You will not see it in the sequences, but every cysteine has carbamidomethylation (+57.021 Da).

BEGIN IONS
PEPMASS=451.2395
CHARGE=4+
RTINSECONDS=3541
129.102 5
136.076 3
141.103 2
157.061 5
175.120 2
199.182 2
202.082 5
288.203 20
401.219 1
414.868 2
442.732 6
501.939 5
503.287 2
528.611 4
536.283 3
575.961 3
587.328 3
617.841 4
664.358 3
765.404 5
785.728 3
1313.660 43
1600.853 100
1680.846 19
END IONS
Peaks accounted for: {"y1 +R": 175.120, "y2 +L": 288.203, "y12³⁺": 501.939, "y13 +P": 1600.853, "b2 +SN": 202.082, "imm(Y)": 136.076}
Putative IDs: {"SNPNRPATEIYRDLR": "90%"}
PTMs: none
Calculated mass: 1800.9231 Da
Share of listed intensity explained: 54%
Neutral mass: 1800.929 Da
Order not shown by the fragments: S1-N2, N4-D13

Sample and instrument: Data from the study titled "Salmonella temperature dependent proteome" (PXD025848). The biological material was derived from Salmonella enterica subsp. enterica serovar Typhimurium str. 14028S. Conditions of this sample: strain: 14028s (NCTC 12023); genotype: wild type; material: whole cell lysate; treatment: growth temperature 20 °C; medium: LB medium. The enzyme used for digestion was trypsin. For these measurements the instrument was Q Exactive.